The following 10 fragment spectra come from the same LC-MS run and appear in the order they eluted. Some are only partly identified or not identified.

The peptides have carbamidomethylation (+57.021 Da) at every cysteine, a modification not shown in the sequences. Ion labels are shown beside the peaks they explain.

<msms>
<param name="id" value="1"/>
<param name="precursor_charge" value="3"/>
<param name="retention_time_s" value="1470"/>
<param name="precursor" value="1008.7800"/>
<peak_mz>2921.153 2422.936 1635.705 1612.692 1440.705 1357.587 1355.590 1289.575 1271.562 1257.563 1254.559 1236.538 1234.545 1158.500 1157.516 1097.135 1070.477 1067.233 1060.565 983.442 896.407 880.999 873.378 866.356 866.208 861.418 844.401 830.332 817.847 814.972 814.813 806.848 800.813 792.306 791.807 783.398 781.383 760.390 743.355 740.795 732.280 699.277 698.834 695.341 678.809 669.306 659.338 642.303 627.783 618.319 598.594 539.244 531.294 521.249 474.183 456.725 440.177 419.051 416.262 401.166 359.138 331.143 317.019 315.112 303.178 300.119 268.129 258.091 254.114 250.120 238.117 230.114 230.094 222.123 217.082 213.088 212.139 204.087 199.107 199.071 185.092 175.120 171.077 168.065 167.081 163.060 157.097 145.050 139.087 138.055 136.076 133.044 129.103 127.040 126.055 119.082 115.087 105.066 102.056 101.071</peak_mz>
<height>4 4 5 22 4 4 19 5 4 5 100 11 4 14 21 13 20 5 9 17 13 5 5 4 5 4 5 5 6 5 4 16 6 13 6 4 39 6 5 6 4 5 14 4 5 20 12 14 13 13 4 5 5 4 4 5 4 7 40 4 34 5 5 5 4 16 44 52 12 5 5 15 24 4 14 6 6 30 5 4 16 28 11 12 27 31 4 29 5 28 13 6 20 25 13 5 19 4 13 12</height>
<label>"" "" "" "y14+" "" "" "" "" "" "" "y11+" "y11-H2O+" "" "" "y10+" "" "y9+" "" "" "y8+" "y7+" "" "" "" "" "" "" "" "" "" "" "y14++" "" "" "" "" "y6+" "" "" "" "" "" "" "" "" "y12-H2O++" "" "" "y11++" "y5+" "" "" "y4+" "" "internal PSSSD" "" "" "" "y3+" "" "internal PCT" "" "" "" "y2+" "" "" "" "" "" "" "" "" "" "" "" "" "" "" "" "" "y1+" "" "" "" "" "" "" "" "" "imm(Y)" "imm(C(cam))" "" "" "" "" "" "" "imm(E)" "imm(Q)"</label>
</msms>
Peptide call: (ac)-M(ox)KSSSSVTTSETQPCTPSSSDYSDLQR (0.90)
Error: +6.9 ppm
Residues the ladder does not order: M1-Q13, P14-T16

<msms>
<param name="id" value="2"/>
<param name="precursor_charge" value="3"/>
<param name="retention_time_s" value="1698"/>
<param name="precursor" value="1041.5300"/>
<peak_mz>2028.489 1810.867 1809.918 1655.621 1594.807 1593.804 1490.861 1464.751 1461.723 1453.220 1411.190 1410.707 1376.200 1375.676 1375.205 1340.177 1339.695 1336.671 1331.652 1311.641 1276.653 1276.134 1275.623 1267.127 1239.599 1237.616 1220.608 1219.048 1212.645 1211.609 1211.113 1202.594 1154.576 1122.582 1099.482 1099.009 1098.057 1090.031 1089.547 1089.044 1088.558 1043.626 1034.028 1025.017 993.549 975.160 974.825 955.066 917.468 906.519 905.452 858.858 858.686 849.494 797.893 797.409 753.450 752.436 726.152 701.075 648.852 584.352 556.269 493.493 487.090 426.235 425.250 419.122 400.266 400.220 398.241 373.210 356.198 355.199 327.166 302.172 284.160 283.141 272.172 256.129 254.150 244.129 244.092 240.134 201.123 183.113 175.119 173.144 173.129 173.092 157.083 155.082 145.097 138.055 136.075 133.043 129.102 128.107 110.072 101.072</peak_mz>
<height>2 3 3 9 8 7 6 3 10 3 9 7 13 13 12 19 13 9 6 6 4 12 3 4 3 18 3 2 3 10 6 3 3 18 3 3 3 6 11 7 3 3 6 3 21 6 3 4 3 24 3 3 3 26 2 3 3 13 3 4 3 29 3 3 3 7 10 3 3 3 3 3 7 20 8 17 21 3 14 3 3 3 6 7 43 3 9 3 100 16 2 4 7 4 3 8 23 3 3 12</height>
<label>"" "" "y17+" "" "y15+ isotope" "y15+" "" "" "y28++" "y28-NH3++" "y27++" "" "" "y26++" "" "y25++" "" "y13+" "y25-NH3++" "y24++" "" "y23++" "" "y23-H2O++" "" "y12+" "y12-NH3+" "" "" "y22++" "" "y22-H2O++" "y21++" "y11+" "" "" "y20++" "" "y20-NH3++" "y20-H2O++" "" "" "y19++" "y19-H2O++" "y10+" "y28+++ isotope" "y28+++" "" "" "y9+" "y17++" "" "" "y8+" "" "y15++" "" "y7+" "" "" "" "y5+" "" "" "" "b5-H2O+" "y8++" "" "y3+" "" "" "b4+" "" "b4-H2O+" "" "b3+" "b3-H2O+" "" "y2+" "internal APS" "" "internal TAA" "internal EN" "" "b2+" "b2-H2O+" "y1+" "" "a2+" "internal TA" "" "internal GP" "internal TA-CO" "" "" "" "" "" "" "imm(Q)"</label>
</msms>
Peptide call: TVTAAGAENIQQ(deam)KTDEKVDESGPPAPSKPR (0.80) / TVTAAGAENIQ(deam)QKTDEKVDESGPPAPSKPR (0.20)

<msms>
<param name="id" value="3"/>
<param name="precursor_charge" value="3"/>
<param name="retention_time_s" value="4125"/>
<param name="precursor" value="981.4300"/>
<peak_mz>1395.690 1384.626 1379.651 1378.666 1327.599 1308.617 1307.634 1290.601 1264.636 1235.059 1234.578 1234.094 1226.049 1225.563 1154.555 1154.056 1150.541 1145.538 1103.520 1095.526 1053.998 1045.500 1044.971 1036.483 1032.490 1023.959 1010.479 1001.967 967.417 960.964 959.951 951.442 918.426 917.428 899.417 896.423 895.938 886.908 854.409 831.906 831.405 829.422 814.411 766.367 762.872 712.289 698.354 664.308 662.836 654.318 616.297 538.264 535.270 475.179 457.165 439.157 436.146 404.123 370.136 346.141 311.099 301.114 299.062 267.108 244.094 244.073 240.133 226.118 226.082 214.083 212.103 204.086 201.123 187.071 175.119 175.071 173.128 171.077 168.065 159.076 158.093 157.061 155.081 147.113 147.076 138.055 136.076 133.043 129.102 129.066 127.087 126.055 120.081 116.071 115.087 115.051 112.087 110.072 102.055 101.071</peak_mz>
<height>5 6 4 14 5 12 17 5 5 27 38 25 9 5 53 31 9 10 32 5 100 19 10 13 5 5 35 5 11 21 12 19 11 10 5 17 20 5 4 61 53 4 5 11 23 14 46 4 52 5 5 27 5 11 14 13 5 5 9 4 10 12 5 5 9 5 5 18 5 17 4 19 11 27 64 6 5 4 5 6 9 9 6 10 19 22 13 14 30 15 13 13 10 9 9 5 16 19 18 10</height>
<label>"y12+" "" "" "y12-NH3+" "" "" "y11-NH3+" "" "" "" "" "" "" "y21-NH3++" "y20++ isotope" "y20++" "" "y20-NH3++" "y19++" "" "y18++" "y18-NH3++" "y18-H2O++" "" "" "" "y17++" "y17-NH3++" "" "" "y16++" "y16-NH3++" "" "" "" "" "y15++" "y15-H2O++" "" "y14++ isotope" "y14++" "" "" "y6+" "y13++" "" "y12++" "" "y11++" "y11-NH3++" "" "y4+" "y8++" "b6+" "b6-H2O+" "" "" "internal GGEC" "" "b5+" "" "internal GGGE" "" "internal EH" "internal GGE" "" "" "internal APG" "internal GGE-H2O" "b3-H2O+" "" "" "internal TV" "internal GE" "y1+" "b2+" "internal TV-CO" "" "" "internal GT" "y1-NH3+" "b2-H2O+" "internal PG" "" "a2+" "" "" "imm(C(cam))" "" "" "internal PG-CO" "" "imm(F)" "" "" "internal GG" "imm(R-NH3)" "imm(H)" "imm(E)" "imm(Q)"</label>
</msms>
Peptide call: SSGGGECTVSTQEHEAPGTFRVEFSER with an M+1 precursor (0.90)
Residues the ladder does not order: P17-T19, F20-R21, V22-E23, F24-E26

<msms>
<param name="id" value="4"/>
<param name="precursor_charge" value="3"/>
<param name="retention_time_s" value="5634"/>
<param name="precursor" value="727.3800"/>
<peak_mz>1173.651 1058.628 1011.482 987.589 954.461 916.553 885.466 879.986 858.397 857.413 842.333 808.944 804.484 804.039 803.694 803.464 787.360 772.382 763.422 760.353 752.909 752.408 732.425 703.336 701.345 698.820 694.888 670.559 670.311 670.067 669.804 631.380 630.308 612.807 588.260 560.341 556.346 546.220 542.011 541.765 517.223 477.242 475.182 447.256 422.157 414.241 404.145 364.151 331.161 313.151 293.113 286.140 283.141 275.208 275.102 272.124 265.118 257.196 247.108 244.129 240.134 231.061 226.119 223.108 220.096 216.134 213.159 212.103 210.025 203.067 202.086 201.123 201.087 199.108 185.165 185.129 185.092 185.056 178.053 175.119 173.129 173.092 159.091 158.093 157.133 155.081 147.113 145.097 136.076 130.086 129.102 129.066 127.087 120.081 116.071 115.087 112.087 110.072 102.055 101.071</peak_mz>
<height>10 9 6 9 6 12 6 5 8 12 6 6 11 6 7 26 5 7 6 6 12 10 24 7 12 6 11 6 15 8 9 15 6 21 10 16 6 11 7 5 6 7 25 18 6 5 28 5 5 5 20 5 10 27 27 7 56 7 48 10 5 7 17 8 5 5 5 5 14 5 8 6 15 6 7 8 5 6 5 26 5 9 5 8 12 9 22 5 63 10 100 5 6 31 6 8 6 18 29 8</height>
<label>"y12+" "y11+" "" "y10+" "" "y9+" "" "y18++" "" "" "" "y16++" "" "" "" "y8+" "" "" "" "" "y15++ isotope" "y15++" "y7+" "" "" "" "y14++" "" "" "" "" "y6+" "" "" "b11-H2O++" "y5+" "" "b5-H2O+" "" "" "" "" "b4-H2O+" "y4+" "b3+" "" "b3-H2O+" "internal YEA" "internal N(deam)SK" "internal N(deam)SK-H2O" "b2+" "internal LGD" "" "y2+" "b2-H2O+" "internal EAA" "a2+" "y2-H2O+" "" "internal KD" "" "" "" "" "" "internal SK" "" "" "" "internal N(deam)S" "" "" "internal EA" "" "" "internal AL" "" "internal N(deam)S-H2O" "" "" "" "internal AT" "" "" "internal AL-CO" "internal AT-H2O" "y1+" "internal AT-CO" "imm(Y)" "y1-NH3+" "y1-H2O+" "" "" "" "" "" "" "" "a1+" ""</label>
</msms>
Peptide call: EYEAALN(deam)SKDAALATALGDKK (0.70) / EYEAALNSKDAALATALGDKK with an M+1 precursor (0.15)

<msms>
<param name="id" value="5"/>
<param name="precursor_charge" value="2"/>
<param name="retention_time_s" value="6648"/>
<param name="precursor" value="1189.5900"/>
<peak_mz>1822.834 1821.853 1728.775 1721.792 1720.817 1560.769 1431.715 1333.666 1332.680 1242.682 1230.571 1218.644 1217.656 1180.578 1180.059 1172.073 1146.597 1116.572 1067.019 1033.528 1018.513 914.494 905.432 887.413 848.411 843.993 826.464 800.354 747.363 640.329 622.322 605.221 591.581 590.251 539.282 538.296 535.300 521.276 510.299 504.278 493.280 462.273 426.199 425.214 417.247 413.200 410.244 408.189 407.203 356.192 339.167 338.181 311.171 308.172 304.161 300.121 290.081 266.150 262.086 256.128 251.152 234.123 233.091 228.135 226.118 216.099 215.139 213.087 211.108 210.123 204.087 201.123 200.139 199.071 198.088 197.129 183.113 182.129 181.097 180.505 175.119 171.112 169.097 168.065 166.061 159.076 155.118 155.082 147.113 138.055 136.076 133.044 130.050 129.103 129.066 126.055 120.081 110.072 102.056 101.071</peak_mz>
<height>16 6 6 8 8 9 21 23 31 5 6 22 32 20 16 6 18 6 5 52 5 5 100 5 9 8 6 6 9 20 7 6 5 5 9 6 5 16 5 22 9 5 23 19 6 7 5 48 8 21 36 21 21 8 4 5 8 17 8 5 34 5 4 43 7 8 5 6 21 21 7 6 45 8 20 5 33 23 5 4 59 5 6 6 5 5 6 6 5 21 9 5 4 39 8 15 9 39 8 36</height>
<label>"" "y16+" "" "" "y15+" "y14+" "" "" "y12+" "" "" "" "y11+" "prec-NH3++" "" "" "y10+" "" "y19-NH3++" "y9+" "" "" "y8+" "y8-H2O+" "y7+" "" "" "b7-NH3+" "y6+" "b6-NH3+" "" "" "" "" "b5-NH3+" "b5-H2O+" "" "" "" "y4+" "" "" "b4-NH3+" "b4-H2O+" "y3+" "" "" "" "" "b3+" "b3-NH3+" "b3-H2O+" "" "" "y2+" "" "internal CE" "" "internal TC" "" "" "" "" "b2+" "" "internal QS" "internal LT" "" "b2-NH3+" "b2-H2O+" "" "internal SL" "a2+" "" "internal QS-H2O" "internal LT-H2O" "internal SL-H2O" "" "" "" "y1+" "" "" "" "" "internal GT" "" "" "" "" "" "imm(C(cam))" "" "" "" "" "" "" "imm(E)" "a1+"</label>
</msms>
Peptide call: QVQSLTCEVDALKGTNESLER with an M+1 precursor (0.90)
Residues the ladder does not order: Q1-V2, S4-L5, E8-V9, N16-E17

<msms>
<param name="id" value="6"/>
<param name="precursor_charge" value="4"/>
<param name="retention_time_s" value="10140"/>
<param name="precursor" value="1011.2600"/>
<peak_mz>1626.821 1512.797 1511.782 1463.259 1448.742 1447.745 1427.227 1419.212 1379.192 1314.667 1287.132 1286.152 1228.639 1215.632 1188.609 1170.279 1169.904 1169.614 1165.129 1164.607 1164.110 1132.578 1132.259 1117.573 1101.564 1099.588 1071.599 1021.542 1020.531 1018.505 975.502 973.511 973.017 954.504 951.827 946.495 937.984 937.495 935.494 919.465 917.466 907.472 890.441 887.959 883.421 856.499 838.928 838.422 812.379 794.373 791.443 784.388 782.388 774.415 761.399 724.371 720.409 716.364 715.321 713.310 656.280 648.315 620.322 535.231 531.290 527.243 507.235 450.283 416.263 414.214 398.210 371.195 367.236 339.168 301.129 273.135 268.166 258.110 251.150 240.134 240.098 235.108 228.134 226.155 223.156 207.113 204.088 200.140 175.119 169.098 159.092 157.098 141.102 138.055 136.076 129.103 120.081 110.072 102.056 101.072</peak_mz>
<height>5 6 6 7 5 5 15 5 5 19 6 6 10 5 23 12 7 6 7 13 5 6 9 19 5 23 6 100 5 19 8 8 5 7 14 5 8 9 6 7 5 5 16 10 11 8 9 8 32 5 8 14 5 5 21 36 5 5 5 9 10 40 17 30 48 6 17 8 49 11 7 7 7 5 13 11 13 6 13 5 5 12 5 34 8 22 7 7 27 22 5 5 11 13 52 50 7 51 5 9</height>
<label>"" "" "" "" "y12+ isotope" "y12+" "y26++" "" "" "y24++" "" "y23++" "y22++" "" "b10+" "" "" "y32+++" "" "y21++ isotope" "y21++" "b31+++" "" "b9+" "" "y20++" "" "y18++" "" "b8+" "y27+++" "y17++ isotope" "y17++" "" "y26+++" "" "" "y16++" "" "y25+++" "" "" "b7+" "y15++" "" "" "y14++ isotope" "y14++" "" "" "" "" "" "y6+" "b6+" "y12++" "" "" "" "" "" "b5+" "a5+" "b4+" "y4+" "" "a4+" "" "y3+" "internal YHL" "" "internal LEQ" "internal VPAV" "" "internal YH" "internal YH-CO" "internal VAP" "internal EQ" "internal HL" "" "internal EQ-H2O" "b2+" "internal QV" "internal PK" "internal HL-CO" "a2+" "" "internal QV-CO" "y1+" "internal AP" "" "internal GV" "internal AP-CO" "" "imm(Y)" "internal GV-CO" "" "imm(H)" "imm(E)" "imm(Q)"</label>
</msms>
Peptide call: AYYHLLEQVAPKGDEEGVPAVVIDMSGLREKDDIQR with an M+1 precursor (0.90)
Residues the ladder does not order: A1-Y2, Y3-H4, G17-V18, I23-D24, M25-E30, I34-Q35

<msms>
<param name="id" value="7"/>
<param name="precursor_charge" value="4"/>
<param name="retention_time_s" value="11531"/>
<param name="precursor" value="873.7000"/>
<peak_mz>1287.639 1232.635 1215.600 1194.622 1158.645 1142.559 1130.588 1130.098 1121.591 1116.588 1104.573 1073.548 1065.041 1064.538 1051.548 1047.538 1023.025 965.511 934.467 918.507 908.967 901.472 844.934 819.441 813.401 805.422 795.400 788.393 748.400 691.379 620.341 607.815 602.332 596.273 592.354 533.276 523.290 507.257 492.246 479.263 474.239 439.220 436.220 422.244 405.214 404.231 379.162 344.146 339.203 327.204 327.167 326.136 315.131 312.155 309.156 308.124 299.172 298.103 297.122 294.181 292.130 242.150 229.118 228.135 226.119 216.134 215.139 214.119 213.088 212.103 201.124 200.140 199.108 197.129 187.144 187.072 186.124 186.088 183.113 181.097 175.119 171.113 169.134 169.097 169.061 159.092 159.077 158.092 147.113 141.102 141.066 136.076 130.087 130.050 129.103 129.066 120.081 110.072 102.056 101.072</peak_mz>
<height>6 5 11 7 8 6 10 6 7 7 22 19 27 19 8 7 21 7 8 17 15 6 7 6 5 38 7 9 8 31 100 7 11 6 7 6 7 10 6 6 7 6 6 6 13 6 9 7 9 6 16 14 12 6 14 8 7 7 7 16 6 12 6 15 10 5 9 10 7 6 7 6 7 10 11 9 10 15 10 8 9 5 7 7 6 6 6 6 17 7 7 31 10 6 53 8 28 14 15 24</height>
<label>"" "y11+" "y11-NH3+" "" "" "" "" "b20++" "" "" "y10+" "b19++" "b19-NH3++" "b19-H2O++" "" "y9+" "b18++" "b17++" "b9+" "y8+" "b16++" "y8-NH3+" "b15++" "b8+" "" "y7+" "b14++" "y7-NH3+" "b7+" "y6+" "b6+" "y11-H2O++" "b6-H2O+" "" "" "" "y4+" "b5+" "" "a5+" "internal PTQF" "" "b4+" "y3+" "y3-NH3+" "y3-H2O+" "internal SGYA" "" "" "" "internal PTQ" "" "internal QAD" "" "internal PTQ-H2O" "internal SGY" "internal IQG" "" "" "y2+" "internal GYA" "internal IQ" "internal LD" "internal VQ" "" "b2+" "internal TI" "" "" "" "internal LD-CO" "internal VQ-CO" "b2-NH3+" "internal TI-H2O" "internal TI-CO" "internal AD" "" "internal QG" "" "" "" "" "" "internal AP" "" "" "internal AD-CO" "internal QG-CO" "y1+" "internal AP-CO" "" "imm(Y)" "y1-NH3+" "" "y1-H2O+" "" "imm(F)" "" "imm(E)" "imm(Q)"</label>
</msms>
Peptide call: KSGYAIQADEEQLRVQLDTIQGELNAPTQFK with an M+1 precursor (0.85) / KSGYAIQADEEQLRVQLDTIQ(deam)GELNAPTQFK (0.05)
Residues the ladder does not order: K1-S2, G3-Y4, E10-R14, A26-P27

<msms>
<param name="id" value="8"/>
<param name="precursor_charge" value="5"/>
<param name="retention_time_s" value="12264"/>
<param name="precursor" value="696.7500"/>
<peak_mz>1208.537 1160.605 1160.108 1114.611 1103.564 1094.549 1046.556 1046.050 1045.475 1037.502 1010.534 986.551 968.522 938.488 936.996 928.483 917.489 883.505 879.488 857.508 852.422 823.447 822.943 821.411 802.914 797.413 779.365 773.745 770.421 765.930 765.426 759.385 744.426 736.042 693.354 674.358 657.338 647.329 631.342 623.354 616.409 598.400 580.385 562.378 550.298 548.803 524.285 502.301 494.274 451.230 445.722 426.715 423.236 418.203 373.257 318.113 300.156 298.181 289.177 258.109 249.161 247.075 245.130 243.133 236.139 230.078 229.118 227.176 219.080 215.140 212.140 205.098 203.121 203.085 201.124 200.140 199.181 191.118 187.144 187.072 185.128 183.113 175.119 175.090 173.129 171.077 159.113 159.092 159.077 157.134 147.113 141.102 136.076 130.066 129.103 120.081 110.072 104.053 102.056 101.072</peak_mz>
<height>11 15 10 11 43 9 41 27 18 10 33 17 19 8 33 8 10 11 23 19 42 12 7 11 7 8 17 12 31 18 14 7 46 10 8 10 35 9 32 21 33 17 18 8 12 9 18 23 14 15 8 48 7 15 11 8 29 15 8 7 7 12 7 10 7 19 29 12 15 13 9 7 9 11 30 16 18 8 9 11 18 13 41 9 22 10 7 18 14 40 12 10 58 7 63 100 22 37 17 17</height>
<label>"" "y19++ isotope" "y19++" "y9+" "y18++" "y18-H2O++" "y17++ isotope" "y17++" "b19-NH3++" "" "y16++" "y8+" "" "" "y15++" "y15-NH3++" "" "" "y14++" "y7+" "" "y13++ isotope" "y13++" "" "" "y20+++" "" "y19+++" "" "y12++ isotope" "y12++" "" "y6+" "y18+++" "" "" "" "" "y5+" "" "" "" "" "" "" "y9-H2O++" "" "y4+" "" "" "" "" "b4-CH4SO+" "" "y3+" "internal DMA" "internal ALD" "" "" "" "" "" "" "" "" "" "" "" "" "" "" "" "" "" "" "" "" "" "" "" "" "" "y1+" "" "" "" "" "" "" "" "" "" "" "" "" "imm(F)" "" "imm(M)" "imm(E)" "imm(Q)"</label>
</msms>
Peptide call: (carb)-M(ox)KPAGSVNDMALDAFDLDRMKQEILEEVVR (0.45) / (carb)-MKPAGSVNDM(ox)ALDAFDLDRMKQEILEEVVR (0.40)

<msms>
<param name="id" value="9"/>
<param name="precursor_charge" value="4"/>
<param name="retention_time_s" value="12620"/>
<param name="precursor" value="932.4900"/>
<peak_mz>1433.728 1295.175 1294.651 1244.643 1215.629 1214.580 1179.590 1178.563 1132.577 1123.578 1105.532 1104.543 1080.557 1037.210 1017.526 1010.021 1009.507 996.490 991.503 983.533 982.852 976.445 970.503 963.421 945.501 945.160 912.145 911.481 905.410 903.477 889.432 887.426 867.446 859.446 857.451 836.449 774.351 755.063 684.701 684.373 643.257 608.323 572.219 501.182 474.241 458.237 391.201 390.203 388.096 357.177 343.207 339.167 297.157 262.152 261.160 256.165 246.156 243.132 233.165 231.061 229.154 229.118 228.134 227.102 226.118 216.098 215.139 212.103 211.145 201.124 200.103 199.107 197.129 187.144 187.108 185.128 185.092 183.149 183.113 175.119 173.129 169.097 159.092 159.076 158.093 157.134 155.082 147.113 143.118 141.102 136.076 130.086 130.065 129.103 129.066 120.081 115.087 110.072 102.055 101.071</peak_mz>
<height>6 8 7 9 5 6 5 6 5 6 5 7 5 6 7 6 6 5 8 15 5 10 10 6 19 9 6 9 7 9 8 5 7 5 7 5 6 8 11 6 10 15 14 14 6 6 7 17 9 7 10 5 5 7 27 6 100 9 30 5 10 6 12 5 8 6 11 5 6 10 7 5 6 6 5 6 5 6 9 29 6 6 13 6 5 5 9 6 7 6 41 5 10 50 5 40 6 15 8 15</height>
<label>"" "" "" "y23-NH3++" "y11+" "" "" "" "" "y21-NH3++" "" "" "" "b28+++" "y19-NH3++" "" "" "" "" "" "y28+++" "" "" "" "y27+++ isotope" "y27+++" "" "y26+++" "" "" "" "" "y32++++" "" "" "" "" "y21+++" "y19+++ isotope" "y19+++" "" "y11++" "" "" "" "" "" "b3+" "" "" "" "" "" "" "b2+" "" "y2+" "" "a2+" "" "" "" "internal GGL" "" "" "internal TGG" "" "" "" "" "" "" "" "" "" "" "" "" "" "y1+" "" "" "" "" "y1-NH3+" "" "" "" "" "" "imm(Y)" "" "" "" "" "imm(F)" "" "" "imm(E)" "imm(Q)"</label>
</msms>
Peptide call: FLEVQ(deam)YLTGGLIEPDTPGRVPLDEALQRGTVDAR (0.60) / FLEVQYLTGGLIEPDTPGRVPLDEALQRGTVDAR with an M+1 precursor (0.20) / FLEVQYLTGGLIEPDTPGRVPLDEALQ(deam)RGTVDAR (0.10)

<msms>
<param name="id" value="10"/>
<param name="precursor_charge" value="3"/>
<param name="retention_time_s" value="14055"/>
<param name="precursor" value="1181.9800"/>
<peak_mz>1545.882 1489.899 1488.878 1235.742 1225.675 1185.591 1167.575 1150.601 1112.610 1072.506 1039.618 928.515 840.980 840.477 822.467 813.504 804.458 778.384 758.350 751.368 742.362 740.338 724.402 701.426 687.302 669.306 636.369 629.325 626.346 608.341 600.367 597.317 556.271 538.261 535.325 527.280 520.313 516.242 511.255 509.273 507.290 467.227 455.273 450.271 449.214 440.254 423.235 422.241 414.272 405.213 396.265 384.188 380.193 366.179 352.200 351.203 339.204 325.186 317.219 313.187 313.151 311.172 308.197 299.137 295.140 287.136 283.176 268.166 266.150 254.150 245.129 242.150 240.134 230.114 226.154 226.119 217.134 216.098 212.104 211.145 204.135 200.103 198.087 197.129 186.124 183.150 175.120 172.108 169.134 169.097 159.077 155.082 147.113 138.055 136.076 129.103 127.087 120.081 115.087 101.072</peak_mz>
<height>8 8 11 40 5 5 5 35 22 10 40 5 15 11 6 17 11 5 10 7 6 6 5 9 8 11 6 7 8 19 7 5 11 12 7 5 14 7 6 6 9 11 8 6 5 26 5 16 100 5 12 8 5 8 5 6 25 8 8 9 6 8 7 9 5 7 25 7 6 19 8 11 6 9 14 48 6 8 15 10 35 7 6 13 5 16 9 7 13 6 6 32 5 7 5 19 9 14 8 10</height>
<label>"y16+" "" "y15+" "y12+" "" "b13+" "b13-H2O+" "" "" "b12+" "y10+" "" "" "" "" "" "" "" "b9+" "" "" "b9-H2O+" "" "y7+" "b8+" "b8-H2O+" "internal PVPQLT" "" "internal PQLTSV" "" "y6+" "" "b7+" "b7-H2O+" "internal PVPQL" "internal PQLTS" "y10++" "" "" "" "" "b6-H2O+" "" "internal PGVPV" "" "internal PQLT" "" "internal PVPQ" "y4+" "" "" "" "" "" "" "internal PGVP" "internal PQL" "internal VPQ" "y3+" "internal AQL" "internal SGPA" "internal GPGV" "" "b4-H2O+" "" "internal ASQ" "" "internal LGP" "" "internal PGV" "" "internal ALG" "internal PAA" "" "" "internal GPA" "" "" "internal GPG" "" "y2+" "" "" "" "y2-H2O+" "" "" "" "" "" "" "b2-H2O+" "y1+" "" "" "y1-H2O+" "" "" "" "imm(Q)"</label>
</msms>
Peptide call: ATSGPAAMASQVLTQSAQLALGPGVPVPQLTSVPLGK with an M+1 precursor (0.90)
Residues the ladder does not order: A1-A7, S10-V12, T14-L21, P23-V25, P26-V27, P28-L30, S32-V33

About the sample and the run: Sample organism: Homo sapiens. Experimental condition: material: peripheral blood mononuclear cells; treatment: inflammatory stimulation plus dexamethasone; extract: nuclear proteins; method: Q Exactive LC-MS/MS. enzyme=trypsin. The technique used to fragment the peptides was HCD.